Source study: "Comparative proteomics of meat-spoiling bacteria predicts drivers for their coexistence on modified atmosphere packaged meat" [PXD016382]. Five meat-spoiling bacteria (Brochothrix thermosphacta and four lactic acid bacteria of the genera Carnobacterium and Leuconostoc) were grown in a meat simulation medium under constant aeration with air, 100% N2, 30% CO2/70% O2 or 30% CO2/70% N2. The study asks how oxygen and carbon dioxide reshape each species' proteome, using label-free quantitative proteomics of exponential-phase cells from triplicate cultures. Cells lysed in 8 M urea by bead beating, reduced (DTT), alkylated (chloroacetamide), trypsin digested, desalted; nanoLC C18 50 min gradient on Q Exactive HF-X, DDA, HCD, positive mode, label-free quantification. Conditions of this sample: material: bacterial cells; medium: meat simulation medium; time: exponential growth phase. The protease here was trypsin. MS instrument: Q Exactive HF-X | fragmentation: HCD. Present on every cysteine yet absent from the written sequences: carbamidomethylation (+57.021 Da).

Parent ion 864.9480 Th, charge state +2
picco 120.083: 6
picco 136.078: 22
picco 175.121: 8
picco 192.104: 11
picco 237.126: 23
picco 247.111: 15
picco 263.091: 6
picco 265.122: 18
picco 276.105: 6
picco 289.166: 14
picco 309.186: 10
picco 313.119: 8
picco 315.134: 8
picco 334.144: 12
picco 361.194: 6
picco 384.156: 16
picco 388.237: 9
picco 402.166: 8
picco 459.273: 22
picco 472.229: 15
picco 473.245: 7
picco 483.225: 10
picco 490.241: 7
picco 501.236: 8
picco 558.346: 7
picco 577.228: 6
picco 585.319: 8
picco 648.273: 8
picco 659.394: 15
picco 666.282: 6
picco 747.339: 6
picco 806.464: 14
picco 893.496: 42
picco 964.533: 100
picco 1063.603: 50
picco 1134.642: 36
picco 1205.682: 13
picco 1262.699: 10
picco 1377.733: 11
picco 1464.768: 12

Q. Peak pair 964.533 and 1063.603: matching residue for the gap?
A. It works out to 99.070, which fits valine (V) (residue mass 99.068).

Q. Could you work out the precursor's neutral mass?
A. Evaluating 2 × (m/z − 1.00728) gives 1727.881 Da.

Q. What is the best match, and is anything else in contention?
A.
1) YTSN[Deamidated]GAAVASFTVAVNR (confidence 0.99)

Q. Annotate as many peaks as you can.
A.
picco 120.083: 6 immonium F
picco 136.078: 22 immonium Y
picco 175.121: 8 y_1
picco 192.104: 11 none
picco 237.126: 23 a_2
picco 247.111: 15 b_2-H2O
picco 263.091: 6 none
picco 265.122: 18 b_2
picco 276.105: 6 none
picco 289.166: 14 y_2
picco 309.186: 10 none
picco 313.119: 8 none
picco 315.134: 8 internal N[Deamidated]GAA
picco 334.144: 12 b_3-H2O
picco 361.194: 6 none
picco 384.156: 16 none
picco 388.237: 9 y_3
picco 402.166: 8 none
picco 459.273: 22 y_4
picco 472.229: 15 none
picco 473.245: 7 none
picco 483.225: 10 none
picco 490.241: 7 none
picco 501.236: 8 none
picco 558.346: 7 y_5
picco 577.228: 6 b_6-H2O
picco 585.319: 8 none
picco 648.273: 8 b_7-H2O
picco 659.394: 15 y_6
picco 666.282: 6 b_7
picco 747.339: 6 b_8-H2O
picco 806.464: 14 y_7
picco 893.496: 42 y_8
picco 964.533: 100 y_9
picco 1063.603: 50 y_10
picco 1134.642: 36 y_11
picco 1205.682: 13 y_12
picco 1262.699: 10 y_13
picco 1377.733: 11 y_14
picco 1464.768: 12 y_15